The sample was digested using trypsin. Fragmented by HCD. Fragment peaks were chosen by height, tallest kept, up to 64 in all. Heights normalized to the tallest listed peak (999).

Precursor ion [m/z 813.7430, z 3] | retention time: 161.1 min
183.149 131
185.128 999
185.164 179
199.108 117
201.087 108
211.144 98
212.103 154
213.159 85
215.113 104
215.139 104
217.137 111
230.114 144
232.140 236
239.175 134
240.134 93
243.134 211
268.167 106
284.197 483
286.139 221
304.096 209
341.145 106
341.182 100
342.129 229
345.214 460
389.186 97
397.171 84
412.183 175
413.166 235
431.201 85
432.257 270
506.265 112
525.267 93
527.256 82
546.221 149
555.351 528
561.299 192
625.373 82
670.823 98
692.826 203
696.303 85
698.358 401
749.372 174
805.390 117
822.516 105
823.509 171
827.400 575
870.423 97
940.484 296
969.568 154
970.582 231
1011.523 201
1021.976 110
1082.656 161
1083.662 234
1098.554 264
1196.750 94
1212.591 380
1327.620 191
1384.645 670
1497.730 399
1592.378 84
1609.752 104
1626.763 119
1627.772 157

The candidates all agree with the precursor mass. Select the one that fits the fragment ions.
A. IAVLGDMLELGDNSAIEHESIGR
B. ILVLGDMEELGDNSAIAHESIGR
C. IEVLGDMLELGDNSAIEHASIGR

Answer: A

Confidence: secure
Ion assignments: 185.128 -> b2 | 185.164 -> int. VL-CO | 213.159 -> int. VL | 215.113 -> y2-NH3 | 215.139 -> int. LE-CO | 232.140 -> y2 | 243.134 -> int. LE | 284.197 -> b3 | 286.139 -> int. LGD | 304.096 -> int. GDM | 432.257 -> y4 | 506.265 -> y9^2 | 561.299 -> y5 | 692.826 -> y13^2 | 698.358 -> y6 | 749.372 -> y14^2 | 827.400 -> y7 | 870.423 -> y16^2 | 940.484 -> y8 | 1011.523 -> y9 | 1021.976 -> y19^2 | 1098.554 -> y10 | 1212.591 -> y11 | 1327.620 -> y12 | 1384.645 -> y13 | 1497.730 -> y14 | 1609.752 -> y15-NH3 | 1626.763 -> y15 | 1627.772 -> y15 isotope